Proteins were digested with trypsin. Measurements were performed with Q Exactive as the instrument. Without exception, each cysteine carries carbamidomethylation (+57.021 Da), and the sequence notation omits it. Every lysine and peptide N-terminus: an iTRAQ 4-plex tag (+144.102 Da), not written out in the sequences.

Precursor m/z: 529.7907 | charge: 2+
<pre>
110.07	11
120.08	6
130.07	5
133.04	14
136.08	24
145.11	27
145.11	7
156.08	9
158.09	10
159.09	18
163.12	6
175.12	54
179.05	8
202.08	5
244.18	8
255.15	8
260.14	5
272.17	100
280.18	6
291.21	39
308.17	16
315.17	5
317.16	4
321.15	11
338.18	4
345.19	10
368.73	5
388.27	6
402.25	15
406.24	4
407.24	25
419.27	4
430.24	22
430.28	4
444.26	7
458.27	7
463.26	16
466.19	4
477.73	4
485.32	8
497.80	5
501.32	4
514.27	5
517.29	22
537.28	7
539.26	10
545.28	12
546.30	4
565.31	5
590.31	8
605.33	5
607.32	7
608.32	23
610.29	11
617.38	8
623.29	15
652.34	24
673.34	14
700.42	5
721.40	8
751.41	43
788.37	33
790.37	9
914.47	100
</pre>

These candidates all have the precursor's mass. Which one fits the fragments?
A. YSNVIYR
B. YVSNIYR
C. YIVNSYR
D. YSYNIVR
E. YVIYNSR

Option B.

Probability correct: 99%
Peak identities:
* 136.08 = immonium Y
* 145.11 = tag ion
* 158.09 = y(1)-NH3
* 175.12 = y(1)
* 280.18 = a(1)
* 308.17 = b(1)
* 315.17 = int(SNI)
* 321.15 = y(2)-NH3
* 338.18 = y(2)
* 407.24 = b(2)
* 565.31 = y(4)
* 590.31 = b(4)-H2O
* 608.32 = b(4)
* 652.34 = y(5)
* 721.40 = b(5)
* 751.41 = y(6)